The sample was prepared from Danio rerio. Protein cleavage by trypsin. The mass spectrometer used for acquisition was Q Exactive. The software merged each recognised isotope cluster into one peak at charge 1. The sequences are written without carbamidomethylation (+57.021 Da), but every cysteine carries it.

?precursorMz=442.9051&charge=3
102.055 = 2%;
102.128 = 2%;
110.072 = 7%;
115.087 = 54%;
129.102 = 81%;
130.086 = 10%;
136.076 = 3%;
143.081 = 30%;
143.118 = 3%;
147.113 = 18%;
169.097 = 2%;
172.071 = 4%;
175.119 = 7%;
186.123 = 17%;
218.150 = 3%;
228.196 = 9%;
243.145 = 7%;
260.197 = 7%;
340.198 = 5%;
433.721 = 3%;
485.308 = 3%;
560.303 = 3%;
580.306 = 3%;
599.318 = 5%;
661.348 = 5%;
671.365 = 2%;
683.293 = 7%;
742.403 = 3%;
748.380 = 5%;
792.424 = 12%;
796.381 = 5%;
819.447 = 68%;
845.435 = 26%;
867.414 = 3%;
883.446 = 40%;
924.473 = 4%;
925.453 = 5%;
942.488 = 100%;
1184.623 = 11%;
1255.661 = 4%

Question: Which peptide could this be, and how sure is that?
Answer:
* AAGGKPPSTGNEIK | 99%

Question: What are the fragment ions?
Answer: imm(E) (102.055); a2 (115.087); y1-18 (129.102); y1-17 (130.086); b2 (143.081); y1 (147.113); internal GN (172.071); internal GK (186.123); internal GGK (243.145); y2 (260.197); internal GGKP (340.198); y5 (560.303); y6 (661.348); y7 (748.380); y8 (845.435); y9-18 (924.473); y9-17 (925.453); y9 (942.488); y12 (1184.623); y13 (1255.661)

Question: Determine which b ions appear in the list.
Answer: b2.

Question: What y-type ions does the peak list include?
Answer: y1, y2, y5, y6, y7, y8, y9, y12 and y13.